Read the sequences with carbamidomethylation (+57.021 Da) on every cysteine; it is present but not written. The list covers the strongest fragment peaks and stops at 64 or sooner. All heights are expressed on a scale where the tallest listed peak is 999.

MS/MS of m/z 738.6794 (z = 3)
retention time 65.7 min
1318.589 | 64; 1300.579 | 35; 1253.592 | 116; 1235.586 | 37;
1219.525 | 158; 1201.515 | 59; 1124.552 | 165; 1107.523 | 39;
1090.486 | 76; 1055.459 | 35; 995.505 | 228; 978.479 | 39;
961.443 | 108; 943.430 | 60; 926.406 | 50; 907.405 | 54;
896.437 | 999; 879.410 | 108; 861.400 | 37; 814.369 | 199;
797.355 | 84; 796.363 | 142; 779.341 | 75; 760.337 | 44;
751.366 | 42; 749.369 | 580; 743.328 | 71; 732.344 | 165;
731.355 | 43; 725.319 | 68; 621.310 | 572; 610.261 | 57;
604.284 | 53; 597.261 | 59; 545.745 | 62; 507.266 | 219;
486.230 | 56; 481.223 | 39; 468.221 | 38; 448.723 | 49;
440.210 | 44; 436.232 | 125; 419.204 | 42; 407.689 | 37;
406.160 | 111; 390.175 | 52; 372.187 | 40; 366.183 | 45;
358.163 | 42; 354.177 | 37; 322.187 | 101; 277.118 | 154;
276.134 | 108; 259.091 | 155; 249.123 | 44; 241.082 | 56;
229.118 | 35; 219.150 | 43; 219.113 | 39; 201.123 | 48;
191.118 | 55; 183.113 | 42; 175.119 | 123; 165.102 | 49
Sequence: EK(+114.04)NEQAFEEVFQNANFR (99%)
Mods: a diglycine remnant of ubiquitin on K2
Chemical formula: C96H140N28O33
Calculated mass: 2213.0138 Da
Precursor error: +1.2 ppm
Cleavages seen: 14 of 16
Taxon: Mus musculus
Measured neutral mass: 2213.016 Da
Peak assignments:
175.119 y1
191.118 int. AF-CO
201.123 int. EV-CO
219.113 int. AF
229.118 int. EV
241.082 int. EE-H2O
249.123 int. FE-CO
259.091 int. EE
276.134 int. FQ
277.118 int. FE
322.187 y2
354.177 b2-H2O
358.163 int. EEV
372.187 b2
390.175 int. FQN
406.160 int. FEE
407.689 b6^2
419.204 y3-NH3
436.232 y3
440.210 y7-NH3^2
448.723 y7^2
468.221 b3-H2O
481.223 b7^2
486.230 b3
507.266 y4
545.745 b8^2
597.261 b4-H2O
604.284 y5-NH3
610.261 b9^2
621.310 y5
725.319 b5-H2O
732.344 y6-NH3
743.328 b5
749.369 y6
796.363 b6-H2O
797.355 b12^2
814.369 b6
879.410 y7-NH3
896.437 y7
943.430 b7-H2O
961.443 b7
978.479 y8-NH3
995.505 y8
1090.486 b8
1107.523 y9-NH3
1124.552 y9
1201.515 b9-H2O
1219.525 b9
1235.586 y10-H2O
1253.592 y10
1300.579 b10-H2O
1318.589 b10

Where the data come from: Sample source (organism): Mus musculus. Sample conditions: material: macrophages; treatment: interleukin-4; extract: K-ε-GG ubiquitin remnant peptide enrichment. The proteins had been digested by trypsin. Mass spectrometer Q Exactive, fragmentation HCD.